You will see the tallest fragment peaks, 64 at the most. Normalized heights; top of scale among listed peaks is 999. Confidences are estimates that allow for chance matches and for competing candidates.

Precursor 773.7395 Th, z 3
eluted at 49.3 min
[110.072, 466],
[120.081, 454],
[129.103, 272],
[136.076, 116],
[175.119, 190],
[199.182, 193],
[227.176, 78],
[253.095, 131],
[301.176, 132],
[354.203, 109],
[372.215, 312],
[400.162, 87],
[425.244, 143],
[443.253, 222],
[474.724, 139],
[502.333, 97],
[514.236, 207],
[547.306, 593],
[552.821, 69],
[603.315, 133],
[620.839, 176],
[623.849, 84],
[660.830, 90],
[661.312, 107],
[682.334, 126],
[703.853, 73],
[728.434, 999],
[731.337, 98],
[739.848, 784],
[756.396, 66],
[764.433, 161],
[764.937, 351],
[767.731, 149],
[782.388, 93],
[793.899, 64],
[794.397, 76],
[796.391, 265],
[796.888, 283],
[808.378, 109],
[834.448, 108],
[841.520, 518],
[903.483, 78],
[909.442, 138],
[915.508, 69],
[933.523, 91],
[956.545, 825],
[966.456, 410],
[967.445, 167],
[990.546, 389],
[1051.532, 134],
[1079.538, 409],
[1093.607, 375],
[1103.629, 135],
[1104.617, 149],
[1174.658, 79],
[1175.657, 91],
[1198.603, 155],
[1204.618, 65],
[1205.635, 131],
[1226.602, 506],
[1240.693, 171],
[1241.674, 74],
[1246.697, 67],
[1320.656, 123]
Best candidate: RQNDFFTGLFHDLPELLTR
Probability correct: 0.99
PTMs: none
Mass error: +6.9 ppm
Backbone bonds with an ion: 11 of 18
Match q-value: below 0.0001
Protein match: HD domain-containing protein (DVU_2517, Q728T5)
Location: 249-267
Organism: Nitratidesulfovibrio vulgaris
Matched peaks:
[110.072, 466] [imm. H],
[120.081, 454] [imm. F],
[129.103, 272] [?],
[136.076, 116] [?],
[175.119, 190] [y1],
[199.182, 193] [internal LL-CO],
[227.176, 78] [internal LL],
[253.095, 131] [internal HD],
[301.176, 132] [?],
[354.203, 109] [?],
[372.215, 312] [?],
[400.162, 87] [internal FHD],
[425.244, 143] [?],
[443.253, 222] [?],
[474.724, 139] [b8-H2O++],
[502.333, 97] [y4],
[514.236, 207] [b4],
[547.306, 593] [y9++],
[552.821, 69] [?],
[603.315, 133] [?],
[620.839, 176] [y10++],
[623.849, 84] [?],
[660.830, 90] [?],
[661.312, 107] [b5],
[682.334, 126] [b11++],
[703.853, 73] [?],
[728.434, 999] [y6],
[731.337, 98] [b12-NH3++],
[739.848, 784] [b12++],
[756.396, 66] [?],
[764.433, 161] [?],
[764.937, 351] [?],
[767.731, 149] [precursor-H2O+++],
[782.388, 93] [?],
[793.899, 64] [?],
[794.397, 76] [?],
[796.391, 265] [b13++],
[796.888, 283] [b13++ 13C],
[808.378, 109] [b6],
[834.448, 108] [?],
[841.520, 518] [y7],
[903.483, 78] [y15++],
[909.442, 138] [b15++],
[915.508, 69] [?],
[933.523, 91] [?],
[956.545, 825] [y8],
[966.456, 410] [b8],
[967.445, 167] [?],
[990.546, 389] [?],
[1051.532, 134] [a9],
[1079.538, 409] [b9],
[1093.607, 375] [y9],
[1103.629, 135] [?],
[1104.617, 149] [?],
[1174.658, 79] [?],
[1175.657, 91] [?],
[1198.603, 155] [a10],
[1204.618, 65] [?],
[1205.635, 131] [?],
[1226.602, 506] [b10],
[1240.693, 171] [?],
[1241.674, 74] [?],
[1246.697, 67] [?],
[1320.656, 123] [?]

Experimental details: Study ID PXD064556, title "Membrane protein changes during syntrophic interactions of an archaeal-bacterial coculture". The study covers Nitratidesulfovibrio vulgaris str. Hildenborough and Methanococcus maripaludis S2. Experimental condition: material: whole cells; medium: CCMA medium, anaerobic, 37 °C; time: stationary phase. Protein cleavage by trypsin. Note that the data were acquired on Orbitrap Exploris 480 with HCD fragmentation.